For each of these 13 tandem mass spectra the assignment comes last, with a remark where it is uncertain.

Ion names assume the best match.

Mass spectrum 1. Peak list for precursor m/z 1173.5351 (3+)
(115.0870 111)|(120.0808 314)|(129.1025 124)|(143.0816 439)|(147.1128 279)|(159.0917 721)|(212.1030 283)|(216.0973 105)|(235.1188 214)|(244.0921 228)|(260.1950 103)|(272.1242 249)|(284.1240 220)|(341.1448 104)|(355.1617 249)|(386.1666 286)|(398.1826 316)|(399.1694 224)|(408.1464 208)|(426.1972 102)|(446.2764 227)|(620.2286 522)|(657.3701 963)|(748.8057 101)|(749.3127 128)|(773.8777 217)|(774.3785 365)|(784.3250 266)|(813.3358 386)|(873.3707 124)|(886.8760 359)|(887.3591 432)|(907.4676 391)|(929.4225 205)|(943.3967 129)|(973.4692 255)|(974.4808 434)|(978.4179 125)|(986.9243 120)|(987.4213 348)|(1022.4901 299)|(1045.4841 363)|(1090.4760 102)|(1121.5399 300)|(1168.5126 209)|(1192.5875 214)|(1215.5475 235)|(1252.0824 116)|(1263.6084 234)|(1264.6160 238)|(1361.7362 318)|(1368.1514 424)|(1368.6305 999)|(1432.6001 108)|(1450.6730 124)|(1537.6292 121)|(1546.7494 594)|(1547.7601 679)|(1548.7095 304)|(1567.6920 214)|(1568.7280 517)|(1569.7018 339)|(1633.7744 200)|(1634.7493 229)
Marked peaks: y1 (147.1128); y2 (260.1950); y3 (446.2764); y5 (657.3701); y7 (907.4676); y8 (1022.4901); y10 (1192.5875); y14 (1546.7494); y14++ (773.8777); y15 (1633.7744); y23++ (1215.5475); y26++ (1368.1514); b2 (143.0816); b3 (272.1242); b4 (386.1666); b7 (784.3250); b15++ (748.8057); b16++ (813.3358); b17++ (886.8760); b18++ (943.3967); b19++ (986.9243); y1-H2O (129.1025); b19-NH3++ (978.4179); a2 (115.0870); int(NP) (212.1030); int(EN-CO) (216.0973); int(PH) (235.1188); int(EN) (244.0921); int(PGE) (284.1240); int(ENP) (341.1448); int(PGEA) (355.1617); int(PNW) (398.1826); int(PGEAA) (426.1972); F immonium (120.0808); W immonium (159.0917); b15++ isotope (749.3127); y14++ isotope (774.3785); y14 isotope (1547.7601)
Putative peptide: AAENPDWPHAGAEGAEFLSPGEAAVDSYPNWLK, carrying a sodium ion in place of a proton (+21.982 Da) at an undetermined site
Confidence: very likely, 90%
Could also be: none in contention

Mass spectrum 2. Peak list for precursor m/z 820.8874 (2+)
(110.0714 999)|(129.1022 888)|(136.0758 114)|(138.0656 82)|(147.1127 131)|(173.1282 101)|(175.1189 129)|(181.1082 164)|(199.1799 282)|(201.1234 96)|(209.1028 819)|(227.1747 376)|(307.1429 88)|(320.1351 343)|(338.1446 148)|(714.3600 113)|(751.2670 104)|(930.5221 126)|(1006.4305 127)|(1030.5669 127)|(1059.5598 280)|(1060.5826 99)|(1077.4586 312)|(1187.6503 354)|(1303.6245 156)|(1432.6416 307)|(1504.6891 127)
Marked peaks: y1 (147.1127); y2 (307.1429); y8 (1006.4305); y9 (1077.4586); y11 (1303.6245); b2 (209.1028); b3 (338.1446); y1-H2O (129.1022); b3-H2O (320.1351); a2 (181.1082); int(LI-CO) (199.1799); int(LI) (227.1747); H immonium (110.0714)
Putative peptide: HAELIASTFVDQC(cam)K plus a sodium ion in place of a proton (+21.982 Da), site not determined
Confidence: toss-up, 40%
Could also be: none in contention

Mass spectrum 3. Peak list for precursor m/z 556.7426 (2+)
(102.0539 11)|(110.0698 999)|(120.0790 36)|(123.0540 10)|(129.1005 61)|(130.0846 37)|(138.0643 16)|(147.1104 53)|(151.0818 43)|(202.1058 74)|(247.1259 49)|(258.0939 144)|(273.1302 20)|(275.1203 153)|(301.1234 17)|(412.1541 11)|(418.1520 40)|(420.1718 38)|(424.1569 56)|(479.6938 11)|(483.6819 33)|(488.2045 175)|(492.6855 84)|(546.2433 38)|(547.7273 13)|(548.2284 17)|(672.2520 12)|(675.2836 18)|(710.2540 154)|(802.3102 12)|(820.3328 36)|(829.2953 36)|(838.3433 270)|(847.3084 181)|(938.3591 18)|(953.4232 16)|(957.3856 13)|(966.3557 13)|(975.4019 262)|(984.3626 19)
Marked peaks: y1 (147.1104); y4 (546.2433); y5 (675.2836); y6 (838.3433); y7 (975.4019); y7++ (488.2045); b2 (275.1203); b7 (966.3557); b7++ (483.6819); y1-H2O (129.1005); y1-NH3 (130.0846); y6-H2O (820.3328); y7-H2O (957.3856); y7-NH3++ (479.6938); b3-H2O (420.1718); a2 (247.1259); a7 (938.3591); prec-H2O++ (547.7273); int(HY-CO) (273.1302); int(HY) (301.1234); E immonium (102.0539); H immonium (110.0698); F immonium (120.0790); prec-H2O++ isotope (548.2284)
Putative peptide: HHYETFEK + a sodium ion in place of a proton (+21.982 Da) (site open)
Confidence: very likely, 90%
Could also be: none in contention

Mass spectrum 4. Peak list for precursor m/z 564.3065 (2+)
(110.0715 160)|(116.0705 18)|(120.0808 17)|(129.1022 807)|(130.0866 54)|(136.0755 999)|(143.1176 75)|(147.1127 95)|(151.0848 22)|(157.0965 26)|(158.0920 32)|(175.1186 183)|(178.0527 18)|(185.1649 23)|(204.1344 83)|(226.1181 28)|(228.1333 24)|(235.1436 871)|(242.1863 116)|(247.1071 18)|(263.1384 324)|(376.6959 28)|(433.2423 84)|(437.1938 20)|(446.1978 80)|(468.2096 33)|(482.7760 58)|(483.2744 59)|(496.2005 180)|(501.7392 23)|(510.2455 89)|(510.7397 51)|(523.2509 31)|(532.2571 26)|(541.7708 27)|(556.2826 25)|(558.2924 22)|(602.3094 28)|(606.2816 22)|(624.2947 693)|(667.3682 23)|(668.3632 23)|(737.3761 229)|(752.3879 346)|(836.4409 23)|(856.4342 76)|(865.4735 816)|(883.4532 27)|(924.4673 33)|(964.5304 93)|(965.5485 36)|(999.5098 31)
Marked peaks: y1 (147.1127); y2 (204.1344); y6 (624.2947); y7 (752.3879); y7++ (376.6959); y8 (865.4735); y8++ (433.2423); y9 (964.5304); y9++ (482.7760); b2 (263.1384); b8 (924.4673); y1-H2O (129.1022); y1-NH3 (130.0866); y6-H2O (606.2816); a2 (235.1436); int(LK) (242.1863); Y immonium (136.0755); y9++ isotope (483.2744)
Putative peptide: YVLKPATEGK with a sodium ion in place of a proton (+21.982 Da); the site is not settled
Confidence: very likely, 90%
Could also be: none in contention

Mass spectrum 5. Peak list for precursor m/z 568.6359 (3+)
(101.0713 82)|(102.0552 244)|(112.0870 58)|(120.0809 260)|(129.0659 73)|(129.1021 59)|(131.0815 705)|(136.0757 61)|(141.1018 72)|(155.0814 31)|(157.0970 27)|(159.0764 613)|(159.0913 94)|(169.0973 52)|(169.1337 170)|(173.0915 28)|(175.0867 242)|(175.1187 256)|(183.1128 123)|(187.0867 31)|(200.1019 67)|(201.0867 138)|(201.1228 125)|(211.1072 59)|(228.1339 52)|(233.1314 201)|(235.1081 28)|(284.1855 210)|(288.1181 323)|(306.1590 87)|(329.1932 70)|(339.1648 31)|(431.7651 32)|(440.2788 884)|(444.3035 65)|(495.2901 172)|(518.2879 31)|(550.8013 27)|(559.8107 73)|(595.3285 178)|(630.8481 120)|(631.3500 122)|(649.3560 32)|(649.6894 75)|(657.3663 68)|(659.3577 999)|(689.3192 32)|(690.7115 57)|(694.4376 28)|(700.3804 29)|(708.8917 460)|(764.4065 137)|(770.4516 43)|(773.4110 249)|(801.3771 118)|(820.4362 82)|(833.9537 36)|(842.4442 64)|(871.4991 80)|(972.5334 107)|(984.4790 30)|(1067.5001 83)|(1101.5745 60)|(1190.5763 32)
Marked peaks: y1 (175.1187); y3 (444.3035); y8++ (495.2901); y9++ (559.8107); y10++ (595.3285); y11++ (630.8481); y12++ (659.3577); y13++ (708.8917); y14++ (773.4110); b2 (159.0764); b3 (288.1181); y5-NH3 (657.3663); y6-NH3 (770.4516); y7-NH3 (871.4991); y9-H2O++ (550.8013); y13-NH3++ (700.3804); y14-H2O++ (764.4065); a2 (131.0815); int(GA-CO) (101.0713); int(GA) (129.0659); int(VG-CO) (129.1021); int(VG) (157.0970); int(AE-CO) (173.0915); int(GAA) (200.1019); int(AE) (201.0867); int(VGA) (228.1339); E immonium (102.0552); R-NH3 immonium (112.0870); y11++ isotope (631.3500)
Putative peptide: SAEVGAAETTLTELRR
Confidence: near certain, 99%
Could also be: none in contention
Formula: C70H122N22O27
Mass error: +0.5 ppm
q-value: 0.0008

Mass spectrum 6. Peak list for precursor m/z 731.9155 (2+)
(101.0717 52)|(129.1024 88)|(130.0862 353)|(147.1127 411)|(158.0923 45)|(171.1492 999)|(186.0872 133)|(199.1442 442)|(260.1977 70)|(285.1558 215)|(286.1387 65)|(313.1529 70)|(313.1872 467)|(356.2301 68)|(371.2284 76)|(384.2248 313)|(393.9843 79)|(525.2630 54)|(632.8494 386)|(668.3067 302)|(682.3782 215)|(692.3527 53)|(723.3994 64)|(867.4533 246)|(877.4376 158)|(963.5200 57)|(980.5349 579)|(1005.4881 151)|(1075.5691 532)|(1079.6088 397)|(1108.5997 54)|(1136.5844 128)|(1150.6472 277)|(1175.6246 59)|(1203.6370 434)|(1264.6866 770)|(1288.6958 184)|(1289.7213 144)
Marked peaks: y1 (147.1127); y2 (260.1977); y4 (525.2630); y7 (867.4533); y8 (980.5349); y9 (1079.6088); y10 (1150.6472); y11 (1264.6866); y11++ (632.8494); y12++ (682.3782); b2 (199.1442); b3 (313.1872); b4 (384.2248); b10 (1075.5691); b11 (1203.6370); y1-H2O (129.1024); y1-NH3 (130.0862); y3-NH3 (371.2284); y8-NH3 (963.5200); a2 (171.1492); a4 (356.2301); prec-NH3++ (723.3994); int(NA-CO) (158.0923); int(NA) (186.0872); int(VNA) (285.1558); Q immonium (101.0717)
Putative peptide: VVNAVLTQIDQIK, carrying a sodium ion in place of a proton (+21.982 Da) at an undetermined site
Confidence: very likely, 90%
Could also be: none in contention

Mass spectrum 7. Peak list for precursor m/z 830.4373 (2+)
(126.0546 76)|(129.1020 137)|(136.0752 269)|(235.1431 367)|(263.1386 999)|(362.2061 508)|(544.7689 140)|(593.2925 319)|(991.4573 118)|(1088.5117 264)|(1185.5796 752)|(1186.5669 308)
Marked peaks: y9 (1088.5117); y9++ (544.7689); y10 (1185.5796); y10++ (593.2925); b2 (263.1386); b3 (362.2061); y1-H2O (129.1020); a2 (235.1431); Y immonium (136.0752)
Putative peptide: VYVLPPPEEEMTKK
Confidence: very likely, 90%
Could also be: none in contention
Formula: C76H122N16O23S
Mass error: +0.7 ppm
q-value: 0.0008

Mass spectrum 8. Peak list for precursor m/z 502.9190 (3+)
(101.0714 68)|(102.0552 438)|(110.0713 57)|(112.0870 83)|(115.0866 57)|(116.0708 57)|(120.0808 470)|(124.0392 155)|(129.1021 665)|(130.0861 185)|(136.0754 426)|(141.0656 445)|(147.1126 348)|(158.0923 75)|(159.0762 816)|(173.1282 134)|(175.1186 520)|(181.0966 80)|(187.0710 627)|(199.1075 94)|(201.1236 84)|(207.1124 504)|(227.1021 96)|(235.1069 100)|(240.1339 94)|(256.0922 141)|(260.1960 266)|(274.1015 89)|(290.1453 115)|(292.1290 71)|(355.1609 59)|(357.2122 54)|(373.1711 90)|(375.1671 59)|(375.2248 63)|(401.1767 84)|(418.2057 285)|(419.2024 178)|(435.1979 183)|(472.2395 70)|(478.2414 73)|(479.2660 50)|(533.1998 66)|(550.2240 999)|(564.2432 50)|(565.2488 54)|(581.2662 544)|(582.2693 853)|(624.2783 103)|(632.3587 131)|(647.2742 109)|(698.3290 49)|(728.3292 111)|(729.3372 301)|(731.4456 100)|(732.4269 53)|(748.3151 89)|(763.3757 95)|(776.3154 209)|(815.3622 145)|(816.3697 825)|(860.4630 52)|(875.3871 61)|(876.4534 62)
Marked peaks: y1 (147.1126); y2 (260.1960); y3 (375.2248); y5 (632.3587); y7 (860.4630); y8++ (479.2660); b3 (435.1979); b4 (550.2240); b5 (647.2742); b6 (776.3154); b7 (875.3871); b10++ (624.2783); y1-H2O (129.1021); y1-NH3 (130.0861); y3-H2O (357.2122); b4-NH3 (533.1998); int(Q(deam)KD) (373.1711); int(VQ(deam)KD) (472.2395); int(PEVQ(deam)KD) (698.3290); E immonium (102.0552); R-NH3 immonium (112.0870); Y immonium (136.0754)
Putative peptide: RYDDPEVQ(deam)KDIK
Confidence: near certain, 99%
Could also be: none in contention
Formula: C65H103N17O24
Mass error: -0.7 ppm
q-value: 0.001

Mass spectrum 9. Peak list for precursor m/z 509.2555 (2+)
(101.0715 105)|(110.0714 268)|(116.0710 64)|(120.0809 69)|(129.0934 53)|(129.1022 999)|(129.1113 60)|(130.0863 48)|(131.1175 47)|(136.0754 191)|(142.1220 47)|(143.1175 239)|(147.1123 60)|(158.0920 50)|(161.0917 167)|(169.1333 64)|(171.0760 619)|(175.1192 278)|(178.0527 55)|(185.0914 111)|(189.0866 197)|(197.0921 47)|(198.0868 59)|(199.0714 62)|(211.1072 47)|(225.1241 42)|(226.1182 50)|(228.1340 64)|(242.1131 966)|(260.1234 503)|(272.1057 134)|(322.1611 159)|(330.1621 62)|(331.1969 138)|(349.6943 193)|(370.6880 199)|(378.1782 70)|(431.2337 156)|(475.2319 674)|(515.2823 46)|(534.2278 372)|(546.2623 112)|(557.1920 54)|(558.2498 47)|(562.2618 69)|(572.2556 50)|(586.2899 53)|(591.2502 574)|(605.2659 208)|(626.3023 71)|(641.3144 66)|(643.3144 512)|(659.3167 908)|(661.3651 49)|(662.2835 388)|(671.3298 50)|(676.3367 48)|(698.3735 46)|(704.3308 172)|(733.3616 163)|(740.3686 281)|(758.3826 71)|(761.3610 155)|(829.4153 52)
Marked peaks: y1 (147.1123); y3 (378.1782); y4 (475.2319); y5 (562.2618); y6 (659.3167); y6++ (330.1621); y7 (758.3826); y8 (829.4153); b2 (189.0866); b3 (260.1234); y1-H2O (129.1022); y1-NH3 (130.0863); y7-H2O (740.3686); y7-H2O++ (370.6880); b2-H2O (171.0760); b3-H2O (242.1131); a2 (161.0917); int(PS) (185.0914); int(PC(pam)) (272.1057)
Putative peptide: TSAVPSPC(pam)GK
Confidence: likely, 75%
Could also be: none in contention

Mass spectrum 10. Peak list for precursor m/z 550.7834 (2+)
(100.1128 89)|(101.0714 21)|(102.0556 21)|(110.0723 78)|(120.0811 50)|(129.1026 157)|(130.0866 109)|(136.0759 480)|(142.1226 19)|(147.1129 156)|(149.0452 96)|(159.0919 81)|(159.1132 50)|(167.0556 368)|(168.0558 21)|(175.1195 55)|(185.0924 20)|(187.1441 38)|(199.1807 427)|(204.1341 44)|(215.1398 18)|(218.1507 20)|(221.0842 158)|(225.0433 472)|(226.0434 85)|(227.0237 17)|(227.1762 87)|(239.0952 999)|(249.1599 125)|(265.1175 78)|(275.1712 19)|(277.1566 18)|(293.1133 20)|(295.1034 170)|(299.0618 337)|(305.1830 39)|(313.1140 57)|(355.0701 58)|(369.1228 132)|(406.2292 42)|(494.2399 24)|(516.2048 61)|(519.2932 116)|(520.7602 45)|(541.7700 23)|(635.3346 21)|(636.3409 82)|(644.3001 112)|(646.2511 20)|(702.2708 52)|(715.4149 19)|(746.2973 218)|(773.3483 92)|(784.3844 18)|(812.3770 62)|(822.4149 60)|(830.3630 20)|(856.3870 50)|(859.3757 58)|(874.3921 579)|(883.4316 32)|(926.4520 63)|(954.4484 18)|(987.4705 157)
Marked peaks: y1 (147.1129); y2 (218.1507); y6 (644.3001); y7 (773.3483); y8 (874.3921); y9 (987.4705); y9++ (494.2399); b2 (227.1762); b7 (812.3770); b8 (883.4316); b9 (954.4484); y1-H2O (129.1026); y1-NH3 (130.0866); y8-H2O (856.3870); a2 (199.1807); a7 (784.3844); prec-H2O++ (541.7700); E immonium (102.0556); F immonium (120.0811)
Putative peptide: IITEGFEAAK with a sodium ion in place of a proton (+21.982 Da) (unlocalised)
Confidence: very likely, 90%
Could also be: none in contention

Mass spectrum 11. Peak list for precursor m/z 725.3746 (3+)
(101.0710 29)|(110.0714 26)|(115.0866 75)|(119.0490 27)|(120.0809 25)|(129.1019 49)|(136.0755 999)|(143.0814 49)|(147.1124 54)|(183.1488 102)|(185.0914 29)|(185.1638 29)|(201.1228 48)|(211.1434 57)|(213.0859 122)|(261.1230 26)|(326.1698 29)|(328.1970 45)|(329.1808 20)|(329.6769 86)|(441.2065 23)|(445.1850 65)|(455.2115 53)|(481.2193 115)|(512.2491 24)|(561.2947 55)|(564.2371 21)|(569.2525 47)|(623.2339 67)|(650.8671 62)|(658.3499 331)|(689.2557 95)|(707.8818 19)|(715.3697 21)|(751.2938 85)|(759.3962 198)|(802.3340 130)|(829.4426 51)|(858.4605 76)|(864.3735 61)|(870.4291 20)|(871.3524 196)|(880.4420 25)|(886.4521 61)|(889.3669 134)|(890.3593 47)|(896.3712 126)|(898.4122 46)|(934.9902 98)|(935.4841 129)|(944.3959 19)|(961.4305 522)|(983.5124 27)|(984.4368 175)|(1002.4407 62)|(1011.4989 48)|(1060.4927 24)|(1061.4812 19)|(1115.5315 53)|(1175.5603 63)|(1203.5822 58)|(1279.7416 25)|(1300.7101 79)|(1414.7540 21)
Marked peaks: none
Putative peptide: unassigned

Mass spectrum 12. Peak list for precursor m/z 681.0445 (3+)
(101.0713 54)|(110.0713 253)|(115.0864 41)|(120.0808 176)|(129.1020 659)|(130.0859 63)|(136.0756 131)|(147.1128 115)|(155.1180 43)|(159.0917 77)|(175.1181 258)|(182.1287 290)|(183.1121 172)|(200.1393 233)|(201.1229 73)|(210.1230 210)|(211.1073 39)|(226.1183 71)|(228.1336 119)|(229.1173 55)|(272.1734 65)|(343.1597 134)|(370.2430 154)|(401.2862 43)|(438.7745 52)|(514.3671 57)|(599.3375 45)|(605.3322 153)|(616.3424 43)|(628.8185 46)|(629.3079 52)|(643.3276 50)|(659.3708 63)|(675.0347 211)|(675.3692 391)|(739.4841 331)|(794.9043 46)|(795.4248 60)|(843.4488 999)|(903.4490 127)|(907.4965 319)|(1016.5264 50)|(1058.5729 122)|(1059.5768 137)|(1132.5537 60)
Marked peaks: y1 (175.1181); y3 (401.2862); y4 (514.3671); y6 (739.4841); y6++ (370.2430); y7++ (438.7745); y10++ (599.3375); y14++ (843.4488); y15++ (907.4965); y15+++ (605.3322); b2 (228.1336); b5 (616.3424); b2-H2O (210.1230); b2-NH3 (211.1073); a1 (101.0713); a2 (200.1393); prec-H2O+++ (675.0347); prec-NH3+++ (675.3692); int(VE-CO) (201.1229); int(PQ) (226.1183); int(VE) (229.1173); H immonium (110.0713); Y immonium (136.0756)
Putative peptide: QVKPYVEEGLHPQIIIR with a sodium ion in place of a proton (+21.982 Da); the site is not settled
Confidence: very likely, 90%
Could also be: none in contention

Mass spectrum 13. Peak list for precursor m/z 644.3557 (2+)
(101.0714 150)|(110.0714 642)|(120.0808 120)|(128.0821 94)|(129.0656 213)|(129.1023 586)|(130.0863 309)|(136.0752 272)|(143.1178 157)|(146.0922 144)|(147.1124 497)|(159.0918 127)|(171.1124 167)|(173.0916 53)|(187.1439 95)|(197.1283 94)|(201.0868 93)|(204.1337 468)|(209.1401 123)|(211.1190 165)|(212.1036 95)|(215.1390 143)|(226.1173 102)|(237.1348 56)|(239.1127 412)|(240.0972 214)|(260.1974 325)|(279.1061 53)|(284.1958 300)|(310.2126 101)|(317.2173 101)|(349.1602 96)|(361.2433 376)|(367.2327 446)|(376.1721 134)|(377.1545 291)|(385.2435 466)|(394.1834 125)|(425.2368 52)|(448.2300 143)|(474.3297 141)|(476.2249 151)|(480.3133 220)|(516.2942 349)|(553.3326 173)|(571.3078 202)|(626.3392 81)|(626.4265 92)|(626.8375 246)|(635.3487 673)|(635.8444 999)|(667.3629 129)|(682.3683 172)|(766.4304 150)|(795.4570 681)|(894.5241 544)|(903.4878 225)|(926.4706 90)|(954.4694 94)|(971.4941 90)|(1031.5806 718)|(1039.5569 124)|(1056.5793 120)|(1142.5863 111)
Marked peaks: y1 (147.1124); y2 (204.1337); y3 (317.2173); y6 (682.3683); y7 (795.4570); y8 (894.5241); y9 (1031.5806); y9++ (516.2942); b3 (394.1834); b8 (971.4941); b10++ (571.3078); y1-H2O (129.1023); y1-NH3 (130.0863); b2-H2O (239.1127); b2-NH3 (240.0972); b3-H2O (376.1721); b3-NH3 (377.1545); b4-NH3 (476.2249); b8-NH3 (954.4694); a1 (101.0714); prec-H2O++ (635.3487); prec-NH3++ (635.8444); int(IG-CO) (143.1178); int(IG) (171.1124); int(TL-CO) (187.1439); int(TL-H2O) (197.1283); int(HV-CO) (209.1401); int(TL) (215.1390); int(HV) (237.1348); int(LIG) (284.1958); int(TLIG) (385.2435); H immonium (110.0714)
Putative peptide: QQHVIETLIGK + a sodium ion in place of a proton (+21.982 Da) (site open)
Confidence: very likely, 90%
Could also be: none in contention

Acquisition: Organism(s): Homo sapiens. Sample conditions: strain: HepG2; material: cells; genotype: FLAG-tagged Fam20C overexpression; extract: anti-FLAG immunoprecipitation, in-gel digest. Enzyme: trypsin. Fragmentation was carried out by HCD, with Q Exactive as the instrument.